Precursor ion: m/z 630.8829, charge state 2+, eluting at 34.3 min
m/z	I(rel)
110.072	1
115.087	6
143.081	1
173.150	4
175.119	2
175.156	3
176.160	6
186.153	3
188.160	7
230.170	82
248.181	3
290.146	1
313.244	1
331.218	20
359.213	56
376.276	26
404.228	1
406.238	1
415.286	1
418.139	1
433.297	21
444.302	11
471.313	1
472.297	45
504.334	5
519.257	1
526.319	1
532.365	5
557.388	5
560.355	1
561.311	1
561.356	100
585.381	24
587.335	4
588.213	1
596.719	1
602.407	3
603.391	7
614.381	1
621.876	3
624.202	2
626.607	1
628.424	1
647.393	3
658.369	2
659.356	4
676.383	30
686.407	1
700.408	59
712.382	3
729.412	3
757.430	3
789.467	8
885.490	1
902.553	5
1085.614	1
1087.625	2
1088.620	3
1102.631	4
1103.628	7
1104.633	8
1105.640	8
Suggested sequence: [TMT6plex]-ELK[Succinyl]AGGK[TMT6plex]
Certainty: 0.65
Competing matches: [TMT6plex]-ELK[Succinyl]GAGK[TMT6plex] (prob. 0.25)
Neutral mass: 1259.751 Da
Explained peaks, taking the likeliest candidate: 230.170 (tag ion), 331.218 (a1), 359.213 (b1), 376.276 (y1), 415.286 (y2-H2O), 433.297 (y2), 444.302 (a2), 472.297 (b2), 561.356 (y4), 621.876 (precursor-H2O++), 700.408 (b3), 789.467 (y5), 885.490 (b6), 902.553 (y6)

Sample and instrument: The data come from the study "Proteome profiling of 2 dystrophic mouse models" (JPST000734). Organism: Mus musculus. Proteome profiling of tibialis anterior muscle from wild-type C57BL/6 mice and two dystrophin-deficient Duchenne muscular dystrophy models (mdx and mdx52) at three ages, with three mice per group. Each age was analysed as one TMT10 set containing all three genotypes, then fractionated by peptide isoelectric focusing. Recorded for this sample: strain: C57BL/6 background; material: tibialis anterior muscle; health: mixed: healthy and Duchenne muscular dystrophy models; time: 80 weeks of age; multiplexed genotypes: wild type, mdx, mdx52 (3 mice each); fraction: IEF fraction 23. Enzyme used for proteolysis: trypsin. The peptide ions were fragmented by HCD; the mass spectrometer was Q Exactive.